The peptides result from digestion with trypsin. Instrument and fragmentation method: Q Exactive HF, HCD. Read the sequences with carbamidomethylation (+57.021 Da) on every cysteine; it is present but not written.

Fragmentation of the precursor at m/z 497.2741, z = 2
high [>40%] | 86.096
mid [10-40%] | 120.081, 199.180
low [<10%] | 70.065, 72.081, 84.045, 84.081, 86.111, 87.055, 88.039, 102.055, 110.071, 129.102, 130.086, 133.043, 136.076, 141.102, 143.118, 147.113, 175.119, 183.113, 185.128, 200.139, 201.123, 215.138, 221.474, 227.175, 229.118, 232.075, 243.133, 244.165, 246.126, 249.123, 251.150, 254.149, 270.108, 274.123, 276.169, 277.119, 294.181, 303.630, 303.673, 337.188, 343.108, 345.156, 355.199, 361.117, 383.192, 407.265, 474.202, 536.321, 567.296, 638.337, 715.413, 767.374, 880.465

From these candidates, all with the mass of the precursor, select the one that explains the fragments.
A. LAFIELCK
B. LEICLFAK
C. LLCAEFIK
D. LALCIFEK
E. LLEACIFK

The answer is LLEACIFK, option E. The matched b and y ions number 3 for A, 4 for B, 5 for C, 3 for D and 8 for E.

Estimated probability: 99%
Peak assignments: 84.05 (imm(E-H2O)) | 84.08 (imm(K-NH3)) | 86.10 (imm(L/I)) | 102.06 (imm(E)) | 120.08 (imm(F)) | 129.10 (y1-H2O+) | 130.09 (y1-NH3+) | 133.04 (imm(C(cam))) | 147.11 (y1+) | 199.18 (a2+) | 215.14 (LE-CO internal) | 227.18 (b2+) | 232.08 (AC internal) | 243.13 (LE internal) | 246.13 (CI-CO internal) | 274.12 (CI internal) | 276.17 (y2-H2O+) | 294.18 (y2+) | 343.11 (EAC-H2O internal) | 361.12 (EAC internal) | 407.27 (y3+) | 474.20 (LEAC internal) | 567.30 (y4+) | 638.34 (y5+) | 767.37 (y6+) | 880.47 (y7+)